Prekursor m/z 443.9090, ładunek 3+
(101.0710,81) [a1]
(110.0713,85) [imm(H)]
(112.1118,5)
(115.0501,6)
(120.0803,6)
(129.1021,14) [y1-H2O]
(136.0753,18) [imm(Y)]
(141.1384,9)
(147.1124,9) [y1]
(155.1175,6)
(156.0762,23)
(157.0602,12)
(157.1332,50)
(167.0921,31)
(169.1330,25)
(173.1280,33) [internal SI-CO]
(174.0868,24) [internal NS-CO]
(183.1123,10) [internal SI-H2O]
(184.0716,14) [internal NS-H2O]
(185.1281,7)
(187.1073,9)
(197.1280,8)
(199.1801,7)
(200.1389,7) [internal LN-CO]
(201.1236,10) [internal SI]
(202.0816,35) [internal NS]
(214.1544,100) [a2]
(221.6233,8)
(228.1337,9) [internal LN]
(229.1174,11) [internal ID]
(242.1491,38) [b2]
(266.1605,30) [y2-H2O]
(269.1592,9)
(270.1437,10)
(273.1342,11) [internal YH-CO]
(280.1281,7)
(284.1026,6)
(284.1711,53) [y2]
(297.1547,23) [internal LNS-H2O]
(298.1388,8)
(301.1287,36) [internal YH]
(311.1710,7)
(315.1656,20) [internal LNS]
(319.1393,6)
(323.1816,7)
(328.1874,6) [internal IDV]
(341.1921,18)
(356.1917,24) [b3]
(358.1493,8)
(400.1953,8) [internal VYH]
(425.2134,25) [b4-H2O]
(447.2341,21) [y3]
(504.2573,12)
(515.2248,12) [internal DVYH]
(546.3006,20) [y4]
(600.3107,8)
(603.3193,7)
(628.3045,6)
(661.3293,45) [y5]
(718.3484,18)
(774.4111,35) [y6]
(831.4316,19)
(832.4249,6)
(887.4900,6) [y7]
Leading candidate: (+57.02)-ALNSIIDVYHK
Match confidence: 0.65
Next best: other, probability 0.35
Measured neutral mass: 1328.705 Da

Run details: The study covers Mycobacterium tuberculosis and Homo sapiens. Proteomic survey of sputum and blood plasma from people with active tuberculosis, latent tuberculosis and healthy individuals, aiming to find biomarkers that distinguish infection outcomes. The sample: extract: FASP tryptic digest. The digest was prepared with trypsin. The fragmentation method was HCD, and the measurements were made on Q Exactive.